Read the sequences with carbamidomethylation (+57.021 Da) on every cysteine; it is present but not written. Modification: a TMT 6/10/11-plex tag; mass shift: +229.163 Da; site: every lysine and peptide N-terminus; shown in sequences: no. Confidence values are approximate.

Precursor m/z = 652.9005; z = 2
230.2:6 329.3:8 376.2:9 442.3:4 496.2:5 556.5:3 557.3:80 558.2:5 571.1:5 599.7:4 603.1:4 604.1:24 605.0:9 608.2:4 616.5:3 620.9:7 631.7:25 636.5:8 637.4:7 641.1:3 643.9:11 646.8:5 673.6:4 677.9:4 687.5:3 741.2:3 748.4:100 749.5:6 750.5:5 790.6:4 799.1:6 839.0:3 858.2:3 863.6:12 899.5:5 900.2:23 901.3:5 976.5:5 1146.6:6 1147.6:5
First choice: VIDPGFAK [0.98]
Modified residues: only the fixed ones; Chemical formula: C56[13C]8H103N11[15N]2O15; Monoisotopic mass: 1303.7906 Da; Share of listed intensity explained: 56%; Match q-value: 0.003; Observed mass: 1303.786 Da; Termini: one end was not made by the enzyme; Order taken from the database: P4-A7
Assignments: 329.3 [b_1], 376.2 [y_1], 442.3 [b_2], 557.3 [b_3], 558.2 [b_3 isotope], 636.5 [b_4-H2O], 643.9 [prec-H2O++], 748.4 [y_5], 749.5 [y_5 isotope], 863.6 [y_6], 976.5 [y_7]

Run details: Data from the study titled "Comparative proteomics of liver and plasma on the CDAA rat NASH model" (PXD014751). The material is from Rattus norvegicus. The sample: strain: Han Wistar (RjHan:WI); time: 12 weeks on diet; diet: CDAA and CSAA animals mixed in one TMT plex. The proteins were cleaved with trypsin. The spectra come from Orbitrap Fusion Lumos, and fragmentation was by CID. MS2 resolution: low (0.5 m/z tolerance).